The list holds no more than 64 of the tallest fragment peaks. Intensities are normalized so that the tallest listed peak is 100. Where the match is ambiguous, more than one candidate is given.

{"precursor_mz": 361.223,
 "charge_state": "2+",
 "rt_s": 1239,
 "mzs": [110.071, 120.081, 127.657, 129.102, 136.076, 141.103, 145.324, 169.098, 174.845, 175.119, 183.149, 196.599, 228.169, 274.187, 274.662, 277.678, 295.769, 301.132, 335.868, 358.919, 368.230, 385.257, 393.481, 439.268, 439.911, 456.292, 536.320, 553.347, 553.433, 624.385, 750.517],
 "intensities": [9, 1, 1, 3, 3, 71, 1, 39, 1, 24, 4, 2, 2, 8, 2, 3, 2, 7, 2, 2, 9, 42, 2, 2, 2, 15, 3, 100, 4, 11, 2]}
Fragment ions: 175.119 y1, 385.257 y3, 456.292 y4, 553.347 y5, 624.385 y6, 169.098 b2, 368.230 y3-NH3, 439.268 y4-NH3, 536.320 y5-NH3, 141.103 a2
ID: PAPAPIR
Chance of being right: 99%
PTMs: none
Formula: C33H56N10O8
Monoisotopic mass: 720.4283 Da
Cleavages seen: 5 of 6
Protein: Troponin I, cardiac muscle (TNNI3, P19429)
Residues: 14-20
Observed mass: 720.431 Da
Order not shown by the fragments: P5-I6

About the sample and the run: Sampled organism(s): Homo sapiens. Proteins were cut into peptides with trypsin. The fragments were produced by HCD.